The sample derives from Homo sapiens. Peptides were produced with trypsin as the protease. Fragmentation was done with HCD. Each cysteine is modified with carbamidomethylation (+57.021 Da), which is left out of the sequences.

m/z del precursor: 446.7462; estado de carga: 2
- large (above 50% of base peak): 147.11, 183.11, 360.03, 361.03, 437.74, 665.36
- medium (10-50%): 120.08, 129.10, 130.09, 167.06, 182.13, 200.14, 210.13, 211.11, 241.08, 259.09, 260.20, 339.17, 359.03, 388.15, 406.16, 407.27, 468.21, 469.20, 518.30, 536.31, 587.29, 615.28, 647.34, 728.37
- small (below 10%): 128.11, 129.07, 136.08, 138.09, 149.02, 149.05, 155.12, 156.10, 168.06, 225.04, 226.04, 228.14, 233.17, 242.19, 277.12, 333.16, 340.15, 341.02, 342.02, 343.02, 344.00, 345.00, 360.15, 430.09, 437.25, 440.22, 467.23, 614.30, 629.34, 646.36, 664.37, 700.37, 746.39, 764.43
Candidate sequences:
1. QVQ[+0.9840]EFLK	very high, 99%
Elemental formula: C41H65N9O13; Calculated mass: 891.4702 Da; Error: +8.6 ppm; Matched intensity: 62%; Backbone bonds with an ion: 6 of 6; Protein match: Protein disulfide-isomerase A4 (PDIA4, P13667); Location: 295-301; Residues the ladder does not order: none
Marked peaks: 120.08: immonium F; 129.10: y1-18; 130.09: y1-17; 147.11: y1; 200.14: a2; 210.13: b2-18; 211.11: b2-17; 228.14: b2; 241.08: int. Q[+0.9840]E-18; 242.19: y2-18; 259.09: int. Q[+0.9840]E; 260.20: y2; 277.12: int. EF; 339.17: b3-18; 340.15: b3-17; 388.15: int. Q[+0.9840]EF-18; 406.16: int. Q[+0.9840]EF; 407.27: y3; 437.74: precursor-18^2+; 468.21: b4-18; 469.20: b4-17; 518.30: y4-18; 536.31: y4; 615.28: b5-18; 647.34: y5-18; 665.36: y5; 728.37: b6-18; 764.43: y6